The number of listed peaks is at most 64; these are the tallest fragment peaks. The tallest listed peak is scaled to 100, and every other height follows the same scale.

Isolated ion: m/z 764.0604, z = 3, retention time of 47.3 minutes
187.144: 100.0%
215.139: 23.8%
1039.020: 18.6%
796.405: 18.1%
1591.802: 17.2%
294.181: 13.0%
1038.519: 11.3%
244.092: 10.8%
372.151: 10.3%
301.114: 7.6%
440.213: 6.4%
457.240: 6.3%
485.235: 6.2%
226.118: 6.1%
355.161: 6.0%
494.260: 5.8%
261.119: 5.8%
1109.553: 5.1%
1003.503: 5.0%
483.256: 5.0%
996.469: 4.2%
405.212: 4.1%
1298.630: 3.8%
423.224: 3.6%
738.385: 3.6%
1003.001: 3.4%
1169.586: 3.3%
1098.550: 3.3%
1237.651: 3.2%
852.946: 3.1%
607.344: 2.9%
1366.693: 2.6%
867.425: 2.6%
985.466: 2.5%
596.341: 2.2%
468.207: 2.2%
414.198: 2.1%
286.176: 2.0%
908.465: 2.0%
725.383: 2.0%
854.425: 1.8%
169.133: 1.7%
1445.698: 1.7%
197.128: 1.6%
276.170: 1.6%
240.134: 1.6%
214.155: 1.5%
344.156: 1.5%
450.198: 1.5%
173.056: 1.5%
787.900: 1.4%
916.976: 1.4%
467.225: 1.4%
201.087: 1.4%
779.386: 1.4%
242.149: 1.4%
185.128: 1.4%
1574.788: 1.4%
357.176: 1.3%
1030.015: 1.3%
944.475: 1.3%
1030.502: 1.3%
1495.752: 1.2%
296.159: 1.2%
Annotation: 173.06 internal GD, 185.13 internal IA, 187.14 a(2), 197.13 b(2)-H2O, 201.09 internal AE, 214.16 internal QL-CO, 215.14 b(2), 226.12 internal PQ, 242.15 internal QL, 244.09 internal DQ, 276.17 y(2)-H2O, 286.18 b(3), 294.18 y(2), 301.11 internal GDQ, 355.16 internal PQE, 357.18 internal DQL, 372.15 internal AGDQ, 405.21 y(3)-H2O, 414.20 internal GDQL, 423.22 y(3), 440.21 b(5)-H2O, 483.26 internal PQEK, 494.26 y(4), 596.34 internal PQEKL, 607.34 y(5), 725.38 internal PQEKLE, 738.39 y(6), 779.39 b(8)-NH3, 852.95 y(14)^2, 867.43 y(7), 908.47 y(15)-NH3^2, 916.98 y(15)^2, 996.47 y(8), 1003.00 y(17)^2, 1003.50 y(17)^2 M+1, 1038.52 y(18)^2, 1039.02 y(18)^2 M+1, 1109.55 y(9), 1237.65 y(10), 1366.69 y(11), 1574.79 y(13)-NH3, 1591.80 y(13)
Peptide: TIAGDQLPQEKLEEMLAEFK
Match probability: 99%
PTMs: none | Elemental formula: C101H164N24O34S | Precursor mass error: +1.4 ppm | Intensity explained: 82% | From protein: 8-amino-7-oxononanoate synthase (COPRO5265_1289, B5Y9Z4) | Protein's organism: Coprothermobacter proteolyticus | Neutral mass: 2289.159 Da | Order not shown by the fragments: T1-I2, G4-D5, P8-Q9, F19-K20

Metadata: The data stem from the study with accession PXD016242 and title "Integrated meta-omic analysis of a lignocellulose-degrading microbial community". Experimental condition: organism: SEM1b microbial consortium (Ruminiclostridium thermocellum, Coprothermobacter proteolyticus, Methanothermobacter thermautotrophicus and others); material: cells from culture; medium: spruce cellulose medium; time: 13 h. Digested with trypsin. Data were collected with HCD fragmentation on Q Exactive.